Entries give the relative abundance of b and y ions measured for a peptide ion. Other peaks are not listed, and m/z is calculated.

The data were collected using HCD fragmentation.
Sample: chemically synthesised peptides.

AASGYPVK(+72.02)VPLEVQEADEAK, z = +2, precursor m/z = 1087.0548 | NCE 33
143.08 / 0.03 "b2+"
147.11 / 0.02 "y1+"
218.15 / 0.05 "y2+"
230.11 / 0.02 "b3+"
287.14 / 0.06 "b4+"
347.19 / 0.03 "y3+"
450.20 / 0.10 "b5+"
462.22 / 0.05 "y4+"
533.26 / 0.05 "y5+"
547.25 / 0.02 "b6+"
614.81 / 0.02 "y11++"
646.32 / 0.03 "b7+"
662.30 / 0.08 "y6+"
790.36 / 0.08 "y7+"
846.44 / 0.04 "b8+"
862.46 / 0.03 "y15++"
889.43 / 0.10 "y8+"
945.50 / 0.03 "b9+"
1018.47 / 0.06 "y9+"
1131.55 / 0.03 "y10+"
1228.61 / 1.00 "y11+"
1327.67 / 0.24 "y12+"
1527.79 / 0.12 "y13+"
1626.86 / 0.03 "y14+"
1723.91 / 0.18 "y15+"

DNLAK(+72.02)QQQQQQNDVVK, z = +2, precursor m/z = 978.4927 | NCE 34
147.11 / 0.20 "y1+"
230.08 / 1.00 "b2+"
246.18 / 0.28 "y2+"
343.16 / 0.84 "b3+"
345.25 / 0.09 "y3+"
414.20 / 0.34 "b4+"
460.28 / 0.14 "y4+"
574.32 / 0.18 "y5+"
614.31 / 0.15 "b5+"
702.38 / 0.21 "y6+"
830.44 / 0.23 "y7+"
958.50 / 0.17 "y8+"
1086.55 / 0.28 "y9+"
1214.61 / 0.29 "y10+"
1342.67 / 0.28 "y11+"
1542.79 / 0.16 "y12+"
1613.82 / 0.10 "y13+"

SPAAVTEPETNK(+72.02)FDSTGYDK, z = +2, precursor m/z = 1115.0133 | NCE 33
147.11 / 0.07 "y1+"
185.09 / 0.24 "b2+"
256.13 / 0.79 "b3+"
262.14 / 0.06 "y2+"
327.17 / 1.00 "b4+"
425.20 / 0.07 "y3+"
426.23 / 0.33 "b5+"
482.22 / 0.17 "y4+"
527.28 / 0.14 "b6+"
583.27 / 0.11 "y5+"
656.33 / 0.12 "b7+"
670.30 / 0.38 "y6+"
785.33 / 0.20 "y7+"
932.40 / 0.29 "y8+"
1132.52 / 0.13 "y9+"
1246.56 / 0.10 "y10+"
1347.61 / 0.20 "y11+"
1573.70 / 0.69 "y13+"
1803.79 / 0.16 "y15+"

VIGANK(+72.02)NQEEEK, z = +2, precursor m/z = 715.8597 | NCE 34
147.11 / 1.00 "y1+"
213.16 / 0.34 "b2+"
270.18 / 0.20 "b3+"
276.16 / 0.23 "y2+"
341.22 / 0.12 "b4+"
534.24 / 0.14 "y4+"
662.30 / 0.17 "y5+"
776.34 / 0.30 "y6+"
976.46 / 0.22 "y7+"
1218.56 / 0.73 "y10+"

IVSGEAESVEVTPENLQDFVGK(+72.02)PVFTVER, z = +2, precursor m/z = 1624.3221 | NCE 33
175.12 / 0.24 "y1+"
213.16 / 0.04 "b2+"
300.19 / 0.03 "b3+"
304.16 / 0.05 "y2+"
357.21 / 0.03 "b4+"
403.23 / 0.04 "y3+"
486.26 / 0.05 "b5+"
504.28 / 0.14 "y4+"
557.29 / 0.05 "b6+"
651.35 / 0.11 "y5+"
686.34 / 0.08 "b7+"
773.37 / 0.09 "b8+"
847.47 / 1.00 "y7+"
872.44 / 0.04 "b9+"
1001.48 / 0.09 "b10+"
1024.03 / 0.03 "y17++"
1047.58 / 0.08 "y8+"
1104.60 / 0.44 "y9+"
1203.67 / 0.11 "y10+"
1350.74 / 0.18 "y11+"
1465.77 / 0.06 "y12+"
1474.73 / 0.07 "y26++"
1593.83 / 0.04 "y13+"
1782.88 / 0.02 "b17+"

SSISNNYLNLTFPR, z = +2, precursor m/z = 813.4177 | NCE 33
175.07 / 0.09 "b2+"
175.12 / 0.42 "y1+"
272.17 / 0.71 "y2+"
288.16 / 0.11 "b3+"
419.24 / 0.41 "y3+"
520.29 / 0.49 "y4+"
633.37 / 0.34 "y5+"
747.41 / 0.87 "y6+"
766.34 / 0.05 "b7+"
860.50 / 1.00 "y7+"
1023.56 / 0.72 "y8+"
1137.61 / 0.54 "y9+"
1251.65 / 0.54 "y10+"
1338.68 / 0.87 "y11+"